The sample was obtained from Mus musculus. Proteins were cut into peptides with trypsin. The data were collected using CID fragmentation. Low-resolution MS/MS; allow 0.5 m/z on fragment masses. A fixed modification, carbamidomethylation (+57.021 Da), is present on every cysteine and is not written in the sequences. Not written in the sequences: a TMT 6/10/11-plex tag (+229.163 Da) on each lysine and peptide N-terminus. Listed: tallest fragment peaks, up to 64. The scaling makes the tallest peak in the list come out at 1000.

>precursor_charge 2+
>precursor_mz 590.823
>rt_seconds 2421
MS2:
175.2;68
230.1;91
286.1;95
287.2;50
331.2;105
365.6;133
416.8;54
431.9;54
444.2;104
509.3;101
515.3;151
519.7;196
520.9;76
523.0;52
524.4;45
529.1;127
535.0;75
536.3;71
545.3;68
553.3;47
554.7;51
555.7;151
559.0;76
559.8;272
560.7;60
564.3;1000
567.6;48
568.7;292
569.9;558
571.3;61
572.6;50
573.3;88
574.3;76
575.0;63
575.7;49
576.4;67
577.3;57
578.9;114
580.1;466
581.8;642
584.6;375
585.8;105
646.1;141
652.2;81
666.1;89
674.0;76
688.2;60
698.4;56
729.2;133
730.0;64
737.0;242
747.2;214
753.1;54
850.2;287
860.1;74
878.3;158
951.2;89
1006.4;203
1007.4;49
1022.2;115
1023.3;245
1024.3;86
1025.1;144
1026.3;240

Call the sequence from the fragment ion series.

Precursor record: m/z 590.823 | charge 2+ | neutral mass 1179.631 Da.

The y series goes from the C-terminus, and its starting value is water plus a proton (19.018):
y 535.0: +516.0 = unidentified residues
y 666.1: +131.1 = M
y 737.0: +70.9 = A
y 850.2: +113.2 = L/I
Delta (MH+ - last y): 330.4 = T with the terminal +229.16

The b ions, taken from the N-terminus, build up from a proton (1.007):
b1 331.2: +330.2 = T with the terminal +229.16
b2 444.2: +113.0 = L/I
b3 515.3: +71.1 = A
b4 646.1: +130.8 = M
b5 747.2: +101.1 = T
b6 878.3: +131.1 = M
b7 1006.4: +128.1 = Q
Gap from the last b ion to MH+ - H2O: 156.2 = R

The sequence assigned to this spectrum is TLAMTMQR, and its computed mass is 1179.631 Da. Telling L from I takes more than these masses.

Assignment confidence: confident, 99%
Peak labels: b1 at 331.2; b2 at 444.2; b3 at 515.3; y4 at 535.0; precursor-H2O^2 at 581.8; b4 at 646.1; y5 at 666.1; b5-H2O at 729.2; b5-H2O isotope at 730.0; y6 at 737.0; b5 at 747.2; y7 at 850.2; b6-H2O at 860.1; b6 at 878.3; b7 at 1006.4; b7 isotope at 1007.4